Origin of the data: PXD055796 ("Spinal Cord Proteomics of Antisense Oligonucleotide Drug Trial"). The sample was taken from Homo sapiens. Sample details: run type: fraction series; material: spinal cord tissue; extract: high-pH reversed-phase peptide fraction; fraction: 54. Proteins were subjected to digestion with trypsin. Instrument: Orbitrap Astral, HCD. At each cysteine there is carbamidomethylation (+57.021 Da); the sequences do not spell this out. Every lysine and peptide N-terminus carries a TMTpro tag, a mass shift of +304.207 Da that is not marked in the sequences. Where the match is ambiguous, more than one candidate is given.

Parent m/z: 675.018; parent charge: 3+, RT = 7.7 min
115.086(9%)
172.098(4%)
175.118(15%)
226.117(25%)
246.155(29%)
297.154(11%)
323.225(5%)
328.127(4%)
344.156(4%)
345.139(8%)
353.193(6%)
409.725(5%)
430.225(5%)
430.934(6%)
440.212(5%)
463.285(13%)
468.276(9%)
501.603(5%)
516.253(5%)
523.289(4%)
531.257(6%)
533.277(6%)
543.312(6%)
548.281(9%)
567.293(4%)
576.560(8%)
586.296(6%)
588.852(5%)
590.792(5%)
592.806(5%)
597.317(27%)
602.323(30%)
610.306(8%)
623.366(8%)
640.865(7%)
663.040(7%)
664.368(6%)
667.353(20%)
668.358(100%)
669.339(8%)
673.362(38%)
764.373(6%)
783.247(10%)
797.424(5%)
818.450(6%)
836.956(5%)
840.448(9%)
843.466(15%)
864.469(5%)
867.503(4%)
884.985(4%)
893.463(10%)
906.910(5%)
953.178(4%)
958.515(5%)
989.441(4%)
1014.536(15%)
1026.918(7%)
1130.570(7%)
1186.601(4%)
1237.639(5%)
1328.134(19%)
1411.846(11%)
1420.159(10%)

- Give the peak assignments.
  y_1 +R 175.118
y_2 +A 246.155
y_6 602.323
y_7 +A 673.362
y_9 +GL 843.466
y_12 +ATD 1130.570
b_1 +Y 468.276
b_2 +E 597.317
b_3 +A 668.358
b_5 +PQ 893.463
y_3-NH3 344.156
precursor-NH3+++ 669.339
PQ internal 226.117
APQ internal 297.154
ATDG internal 345.139

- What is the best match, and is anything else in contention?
  YEAPQATDGLAGALDAR
Reliability: 99%
Other contenders: none found

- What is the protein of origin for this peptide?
  Target of Myb1 membrane trafficking protein (TOM1, O60784), residues 386 to 402.